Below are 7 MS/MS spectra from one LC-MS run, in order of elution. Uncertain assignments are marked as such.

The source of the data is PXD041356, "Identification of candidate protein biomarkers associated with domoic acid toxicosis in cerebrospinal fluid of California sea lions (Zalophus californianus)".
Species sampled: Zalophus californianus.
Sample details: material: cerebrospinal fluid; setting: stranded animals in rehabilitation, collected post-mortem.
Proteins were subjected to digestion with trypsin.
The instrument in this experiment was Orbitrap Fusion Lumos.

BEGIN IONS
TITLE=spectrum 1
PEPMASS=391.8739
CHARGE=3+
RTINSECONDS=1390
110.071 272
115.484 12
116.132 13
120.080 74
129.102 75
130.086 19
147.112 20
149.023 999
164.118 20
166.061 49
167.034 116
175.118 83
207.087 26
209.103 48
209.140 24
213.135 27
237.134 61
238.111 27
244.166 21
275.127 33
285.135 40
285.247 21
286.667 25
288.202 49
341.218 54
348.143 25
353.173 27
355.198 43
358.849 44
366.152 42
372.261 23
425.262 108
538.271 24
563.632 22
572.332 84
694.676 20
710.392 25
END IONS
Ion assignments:
175.118 → y1
288.202 → y2
425.262 → y3
213.135 → y3²⁺
572.332 → y4
286.667 → y4²⁺
355.198 → y5²⁺
358.849 → y8³⁺
237.134 → b2
209.140 → a2
366.152 → int. HNN
110.071 → imm(H)
120.080 → imm(F)
Assignment: VHNNHFHIR
Match confidence: very strong
Chemical formula: C52H76N20O12
Calculated monoisotopic mass: 1172.5952 Da
Protein: Actin-binding LIM protein 3 isoform X1 (ABLIM3, A0A6J2E1H6)
Position in protein: 37-45
Residues the ladder does not order: none

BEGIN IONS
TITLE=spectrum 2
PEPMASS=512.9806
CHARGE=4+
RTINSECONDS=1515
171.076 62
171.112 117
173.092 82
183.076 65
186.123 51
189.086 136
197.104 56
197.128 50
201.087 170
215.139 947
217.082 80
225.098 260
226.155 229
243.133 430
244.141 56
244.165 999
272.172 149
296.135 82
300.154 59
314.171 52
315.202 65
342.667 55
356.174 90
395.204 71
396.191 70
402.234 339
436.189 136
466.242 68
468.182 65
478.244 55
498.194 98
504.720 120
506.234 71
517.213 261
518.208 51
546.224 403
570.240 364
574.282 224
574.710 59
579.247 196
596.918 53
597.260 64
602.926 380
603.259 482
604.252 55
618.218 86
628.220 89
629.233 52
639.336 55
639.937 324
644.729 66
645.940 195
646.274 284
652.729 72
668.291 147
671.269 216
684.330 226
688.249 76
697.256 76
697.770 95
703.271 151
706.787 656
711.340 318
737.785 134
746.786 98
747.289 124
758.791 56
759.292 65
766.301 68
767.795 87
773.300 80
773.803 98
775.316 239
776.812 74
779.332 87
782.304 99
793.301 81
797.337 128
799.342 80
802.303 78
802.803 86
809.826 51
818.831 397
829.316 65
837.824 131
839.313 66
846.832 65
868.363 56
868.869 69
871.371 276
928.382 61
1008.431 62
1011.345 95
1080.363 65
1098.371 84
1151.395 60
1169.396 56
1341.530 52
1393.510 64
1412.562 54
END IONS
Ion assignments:
244.165 → y2
315.202 → y3
402.234 → y4
574.282 → y6
711.340 → y7
356.174 → y7²⁺
871.371 → y8
436.189 → y8²⁺
1008.431 → y9
504.720 → y9²⁺
570.240 → y10²⁺
1341.530 → y12
671.269 → y12²⁺
1412.562 → y13
706.787 → y13²⁺
775.316 → y14²⁺
517.213 → y14³⁺
818.831 → y15²⁺
546.224 → y15³⁺
868.363 → y16²⁺
579.247 → y16³⁺
602.926 → y17³⁺
645.940 → y18³⁺
243.133 → b2
314.171 → b3
226.155 → y2-H2O
809.826 → y15-H2O²⁺
215.139 → a2
171.112 → int. AV
173.092 → int. EA-CO
183.076 → int. EA-H2O
197.104 → int. SH-CO
201.087 → int. EA
225.098 → int. SH
296.135 → int. SHA
300.154 → int. EAV
395.204 → int. AVSH
603.259 → y17³⁺ isotope
646.274 → y18³⁺ isotope
868.869 → y16²⁺ isotope
Assignment: LEAVSHASDMHC[Carbamidomethyl]HGDSAPK
Match confidence: very strong
Chemical formula: C83H129N27O30S2
Calculated monoisotopic mass: 2047.8840 Da
Protein: Adenylyl cyclase-associated protein (CAP1, A0A6J2E6C3)
Position in protein: 18-36
Residues the ladder does not order: S8-D9, G14-D15, P18-K19

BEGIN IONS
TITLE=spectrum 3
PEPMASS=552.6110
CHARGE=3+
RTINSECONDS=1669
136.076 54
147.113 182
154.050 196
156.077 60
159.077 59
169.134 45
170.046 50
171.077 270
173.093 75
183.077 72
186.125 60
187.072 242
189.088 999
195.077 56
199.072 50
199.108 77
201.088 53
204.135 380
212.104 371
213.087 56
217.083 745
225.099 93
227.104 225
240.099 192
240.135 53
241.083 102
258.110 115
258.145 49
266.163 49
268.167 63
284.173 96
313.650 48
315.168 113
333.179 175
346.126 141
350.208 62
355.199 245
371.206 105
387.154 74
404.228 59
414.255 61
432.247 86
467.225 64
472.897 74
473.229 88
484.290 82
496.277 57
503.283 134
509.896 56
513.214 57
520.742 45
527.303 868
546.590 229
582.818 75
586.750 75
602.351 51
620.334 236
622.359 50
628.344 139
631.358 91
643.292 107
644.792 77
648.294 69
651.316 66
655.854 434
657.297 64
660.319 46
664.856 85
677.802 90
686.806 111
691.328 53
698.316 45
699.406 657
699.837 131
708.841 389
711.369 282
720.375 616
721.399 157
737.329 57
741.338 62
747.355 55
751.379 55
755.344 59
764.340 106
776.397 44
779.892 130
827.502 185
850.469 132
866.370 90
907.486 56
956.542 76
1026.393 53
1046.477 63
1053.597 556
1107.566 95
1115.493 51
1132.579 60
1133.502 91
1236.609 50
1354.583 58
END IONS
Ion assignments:
147.113 → y1
204.135 → y2
333.179 → y3
432.247 → y4
503.283 → y5
602.351 → y6
699.406 → y7
350.208 → y7²⁺
827.502 → y8
414.255 → y8²⁺
956.542 → y9
1053.597 → y10
527.303 → y10²⁺
620.334 → y12²⁺
655.854 → y13²⁺
720.375 → y14²⁺
217.083 → b2
346.126 → b3
186.125 → y2-H2O
315.168 → y3-H2O
582.818 → y11-H2O²⁺
711.369 → y14-H2O²⁺
199.072 → b2-H2O
189.088 → a2
159.077 → int. GE-CO
173.093 → int. EA-CO
183.077 → int. EA-H2O
187.072 → int. GE
199.108 → int. EP-CO
201.088 → int. EA
227.104 → int. EP
240.099 → int. EAG-H2O
240.135 → int. EK-H2O
258.110 → int. EAG
258.145 → int. EK
268.167 → int. PVA
355.199 → int. PEK
387.154 → int. EEAG
496.277 → int. PVAVE
622.359 → int. PEKPVA
Assignment: SEEAGEPEKPVAVEGK
Match confidence: very strong
Chemical formula: C70H114N18O28
Calculated monoisotopic mass: 1654.8050 Da
Protein: Reticulon (RTN1, A0A6P9FED9)
Position in protein: 233-248
Residues the ladder does not order: S1-E2, G5-E6

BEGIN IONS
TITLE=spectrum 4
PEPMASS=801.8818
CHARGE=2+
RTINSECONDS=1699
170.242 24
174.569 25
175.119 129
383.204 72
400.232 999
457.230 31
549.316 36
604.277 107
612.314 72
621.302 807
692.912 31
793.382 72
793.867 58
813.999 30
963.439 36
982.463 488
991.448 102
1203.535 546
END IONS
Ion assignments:
175.119 → y1
400.232 → y3
612.314 → y5
982.463 → y9
621.302 → b5
991.448 → b9
1203.535 → b11
383.204 → y3-NH3
604.277 → b5-NH3
Assignment: RYVSDPSGEPDPQR
Match confidence: strong
Chemical formula: C67H103N21O25
Calculated monoisotopic mass: 1601.7434 Da
Protein: NADH dehydrogenase [ubiquinone] 1 beta subcomplex subunit 7 (NDUFB7, A0A6J2C7Y2)
Position in protein: 8-21
Residues the ladder does not order: R1-D5, P6-E9, P10-D11, P12-Q13

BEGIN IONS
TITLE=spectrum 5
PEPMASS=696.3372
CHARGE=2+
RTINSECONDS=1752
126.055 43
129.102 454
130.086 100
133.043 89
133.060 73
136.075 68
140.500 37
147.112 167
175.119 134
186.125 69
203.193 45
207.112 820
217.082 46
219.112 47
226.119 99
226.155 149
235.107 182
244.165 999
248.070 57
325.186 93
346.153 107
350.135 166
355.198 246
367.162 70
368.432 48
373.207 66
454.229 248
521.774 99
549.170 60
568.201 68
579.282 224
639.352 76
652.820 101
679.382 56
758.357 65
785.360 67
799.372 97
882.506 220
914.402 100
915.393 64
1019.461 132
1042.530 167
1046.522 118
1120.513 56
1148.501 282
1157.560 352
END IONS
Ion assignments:
147.112 → y1
244.165 → y2
373.207 → y3
882.506 → y8
1042.530 → y9
521.774 → y9²⁺
1157.560 → y10
579.282 → y10²⁺
652.820 → y11²⁺
235.107 → b2
350.135 → b3
1019.461 → b9
1148.501 → b10
129.102 → y1-H2O
130.086 → y1-NH3
226.155 → y2-H2O
355.198 → y3-H2O
679.382 → y6-H2O
549.170 → b5-H2O
207.112 → a2
1120.513 → a10
186.125 → int. GK
226.119 → int. PQ
325.186 → int. PQV
346.153 → int. C[Carbamidomethyl]GK
454.229 → int. PQVE
133.043 → imm(C(cam))
Assignment: SFDC[Carbamidomethyl]GKPQVEPK
Match confidence: very strong
Chemical formula: C60H94N16O20S
Calculated monoisotopic mass: 1390.6551 Da
Protein: Plasminogen (PLG, A0A6J2DWR4)
Position in protein: 566-577
Residues the ladder does not order: G5-V9

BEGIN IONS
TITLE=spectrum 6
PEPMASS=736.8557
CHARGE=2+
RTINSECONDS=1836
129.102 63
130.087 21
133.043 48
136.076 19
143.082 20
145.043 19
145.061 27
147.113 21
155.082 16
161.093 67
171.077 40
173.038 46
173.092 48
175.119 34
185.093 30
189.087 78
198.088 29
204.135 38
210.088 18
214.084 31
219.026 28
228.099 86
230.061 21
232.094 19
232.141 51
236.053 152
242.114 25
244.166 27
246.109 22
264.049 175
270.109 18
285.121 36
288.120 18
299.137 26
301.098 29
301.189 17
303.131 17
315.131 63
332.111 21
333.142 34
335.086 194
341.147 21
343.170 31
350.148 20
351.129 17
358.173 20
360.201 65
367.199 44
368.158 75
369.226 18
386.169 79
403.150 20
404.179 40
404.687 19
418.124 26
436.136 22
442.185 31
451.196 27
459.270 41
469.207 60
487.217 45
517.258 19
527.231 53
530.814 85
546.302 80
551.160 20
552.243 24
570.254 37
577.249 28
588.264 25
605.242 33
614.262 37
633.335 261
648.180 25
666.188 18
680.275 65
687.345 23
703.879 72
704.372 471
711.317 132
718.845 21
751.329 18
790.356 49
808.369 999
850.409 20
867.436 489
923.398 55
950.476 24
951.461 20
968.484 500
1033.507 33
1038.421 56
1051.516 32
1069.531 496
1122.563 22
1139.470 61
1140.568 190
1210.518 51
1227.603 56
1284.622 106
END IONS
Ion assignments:
175.119 → y1
232.141 → y2
633.335 → y6
145.061 → a2
Assignment: DGVPGLDGEKGESGR
Match confidence: moderate

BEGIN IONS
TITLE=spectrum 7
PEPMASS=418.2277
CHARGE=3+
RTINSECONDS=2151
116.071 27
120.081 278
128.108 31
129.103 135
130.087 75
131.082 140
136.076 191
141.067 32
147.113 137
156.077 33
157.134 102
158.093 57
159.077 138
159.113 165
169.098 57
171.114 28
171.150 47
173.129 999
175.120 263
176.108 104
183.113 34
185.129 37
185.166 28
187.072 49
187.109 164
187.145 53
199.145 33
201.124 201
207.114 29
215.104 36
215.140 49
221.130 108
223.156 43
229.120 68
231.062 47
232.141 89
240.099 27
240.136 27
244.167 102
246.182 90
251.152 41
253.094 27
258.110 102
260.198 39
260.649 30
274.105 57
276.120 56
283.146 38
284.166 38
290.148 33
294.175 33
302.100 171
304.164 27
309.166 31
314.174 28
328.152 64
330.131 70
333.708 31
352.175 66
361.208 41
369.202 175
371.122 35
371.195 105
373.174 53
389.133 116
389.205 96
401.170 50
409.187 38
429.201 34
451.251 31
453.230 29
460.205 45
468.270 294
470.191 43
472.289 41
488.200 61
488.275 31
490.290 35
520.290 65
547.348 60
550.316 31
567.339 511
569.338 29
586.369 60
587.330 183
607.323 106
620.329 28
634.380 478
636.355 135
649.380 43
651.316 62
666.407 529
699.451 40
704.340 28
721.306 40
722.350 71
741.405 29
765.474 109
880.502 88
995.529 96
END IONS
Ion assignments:
175.120 → y1
232.141 → y2
369.202 → y3
468.270 → y4
567.339 → y5
666.407 → y6
333.708 → y6²⁺
765.474 → y7
880.502 → y8
995.529 → y9
187.109 → b2
373.174 → b4
488.200 → b5
158.093 → y1-NH3
352.175 → y3-NH3
550.316 → y5-NH3
649.380 → y6-NH3
169.098 → b2-H2O
240.136 → b3-H2O
470.191 → b5-H2O
159.113 → a2
460.205 → a5
274.105 → int. SAD
302.100 → int. ADD
314.174 → int. DVV
330.131 → int. DDV
389.133 → int. SADD
401.170 → int. ADDV
429.201 → int. DDVV
Assignment: VSADDVVVVHGR
Match confidence: very strong
Chemical formula: C53H89N17O18
Calculated monoisotopic mass: 1251.6571 Da
Protein: 3-ketoacyl-CoA thiolase, peroxisomal (ACAA1, A0A6J2C3J9)
Position in protein: 35-46
Residues the ladder does not order: V1-S2